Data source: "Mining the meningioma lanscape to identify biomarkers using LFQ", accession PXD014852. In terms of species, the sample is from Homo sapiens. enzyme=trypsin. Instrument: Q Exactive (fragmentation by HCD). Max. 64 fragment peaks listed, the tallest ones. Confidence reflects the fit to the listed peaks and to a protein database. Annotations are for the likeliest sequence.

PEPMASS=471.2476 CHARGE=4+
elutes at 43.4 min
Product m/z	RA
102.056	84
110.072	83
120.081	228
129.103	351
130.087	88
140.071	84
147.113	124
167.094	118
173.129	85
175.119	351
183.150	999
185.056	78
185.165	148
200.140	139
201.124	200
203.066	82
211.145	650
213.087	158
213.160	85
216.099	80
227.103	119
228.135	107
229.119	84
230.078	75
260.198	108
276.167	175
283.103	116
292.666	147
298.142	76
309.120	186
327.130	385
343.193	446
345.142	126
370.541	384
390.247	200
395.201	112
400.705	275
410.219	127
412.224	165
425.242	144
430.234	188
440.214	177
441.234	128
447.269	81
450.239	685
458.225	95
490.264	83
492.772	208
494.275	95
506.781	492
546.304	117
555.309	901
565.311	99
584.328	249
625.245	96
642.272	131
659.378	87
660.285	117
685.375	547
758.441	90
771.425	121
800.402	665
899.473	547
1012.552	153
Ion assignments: 175.119 is y1 +R, 390.247 is y3 +SK, 584.328 is y4 +H[Carbamidomethyl], 292.666 is y4 2+, 685.375 is y5 +T, 343.193 is y5 2+, 800.402 is y6 +D, 400.705 is y6 2+, 899.473 is y7 +V, 450.239 is y7 2+, 1012.552 is y8 +L, 506.781 is y8 2+, 555.309 is y9 2+ +P, 370.541 is y9 3+, 345.142 is b3 +ETN, 458.225 is b4 +L, 660.285 is b6 +DS, 441.234 is y7-H2O 2+, 546.304 is y9-H2O 2+, 213.087 is b2-H2O, 327.130 is b3-H2O, 440.214 is b4-H2O, 642.272 is b6-H2O, 102.056 is a1, 430.234 is a4, 173.129 is int(SL-CO), 183.150 is int(LP-CO), 185.056 is int(DS-H2O), 185.165 is int(LV-CO), 200.140 is int(NL-CO), 201.124 is int(SL), 203.066 is int(DS), 211.145 is int(LP), 213.160 is int(LV), 216.099 is int(TN), 228.135 is int(NL), 229.119 is int(LD), 425.242 is int(PLVD), 110.072 is immonium H
First choice: ETNLDSLPLVDTH[Carbamidomethyl]SKR
Confidence: likely
Measured neutral mass: 1880.961 Da